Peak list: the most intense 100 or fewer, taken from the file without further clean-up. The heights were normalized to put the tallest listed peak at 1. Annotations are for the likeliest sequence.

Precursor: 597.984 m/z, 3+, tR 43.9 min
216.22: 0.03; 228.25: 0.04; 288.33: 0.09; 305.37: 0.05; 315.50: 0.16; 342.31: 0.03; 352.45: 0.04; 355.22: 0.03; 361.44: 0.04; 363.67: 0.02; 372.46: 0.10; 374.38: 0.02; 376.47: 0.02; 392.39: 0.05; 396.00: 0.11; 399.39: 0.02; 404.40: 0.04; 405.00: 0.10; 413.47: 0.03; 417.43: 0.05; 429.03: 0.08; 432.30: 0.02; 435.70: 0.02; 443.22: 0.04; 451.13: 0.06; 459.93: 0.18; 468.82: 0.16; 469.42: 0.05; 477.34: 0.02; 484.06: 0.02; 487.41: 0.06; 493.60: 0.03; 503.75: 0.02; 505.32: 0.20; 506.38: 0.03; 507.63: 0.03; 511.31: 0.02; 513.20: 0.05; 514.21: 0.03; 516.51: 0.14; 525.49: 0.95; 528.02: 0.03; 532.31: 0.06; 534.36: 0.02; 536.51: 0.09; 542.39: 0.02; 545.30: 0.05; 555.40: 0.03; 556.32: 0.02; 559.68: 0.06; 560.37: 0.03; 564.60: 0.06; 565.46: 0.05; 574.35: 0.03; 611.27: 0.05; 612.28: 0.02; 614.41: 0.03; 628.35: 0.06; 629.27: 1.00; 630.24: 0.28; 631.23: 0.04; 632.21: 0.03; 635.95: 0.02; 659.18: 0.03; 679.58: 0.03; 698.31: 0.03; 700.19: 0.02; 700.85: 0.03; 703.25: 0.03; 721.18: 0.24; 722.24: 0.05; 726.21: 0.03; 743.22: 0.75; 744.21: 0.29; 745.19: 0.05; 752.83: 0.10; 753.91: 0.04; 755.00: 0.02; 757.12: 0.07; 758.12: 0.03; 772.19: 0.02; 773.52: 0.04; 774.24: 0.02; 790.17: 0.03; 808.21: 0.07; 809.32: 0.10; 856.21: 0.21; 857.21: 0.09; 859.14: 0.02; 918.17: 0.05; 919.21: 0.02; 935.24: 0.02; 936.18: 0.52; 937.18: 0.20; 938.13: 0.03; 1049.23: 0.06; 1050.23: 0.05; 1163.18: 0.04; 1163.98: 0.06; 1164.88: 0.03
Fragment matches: y2 288.33, y5 629.27, y5++ 315.50, y6 743.22, y6++ 372.46, y7 856.21, y7++ 429.03, y9++ 536.51, b2 505.32, b4 721.18, b5 808.21, b6 936.18, b6++ 468.82, b7++ 525.49, b11++ 752.83, b12++ 809.32, b2 M+1 506.38, y5 M+1 630.24, b4 M+1 722.24, y6 M+1 744.21, y7 M+1 857.21, b6 M+1 937.18
Ranking:
1. (itraq8)-SLSESQLNPDELR (0.99)
PTMs: an iTRAQ 8-plex tag on the N-terminus
Molecular formula: C68[13C]7H126N21[15N]O28
Monoisotopic mass: 1790.9317 Da
Explained intensity: 65%
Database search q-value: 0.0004
From protein: Growth/differentiation factor 15 (Gdf15, Q9Z0J6)
Precursor neutral mass: 1790.930 Da

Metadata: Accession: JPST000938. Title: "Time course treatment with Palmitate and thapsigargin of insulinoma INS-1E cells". The sample was taken from Rattus rattus. Cleavage enzyme: trypsin. Measured on LTQ Orbitrap Velos (CID). Fragment masses are of low resolution, good to about 0.5 m/z.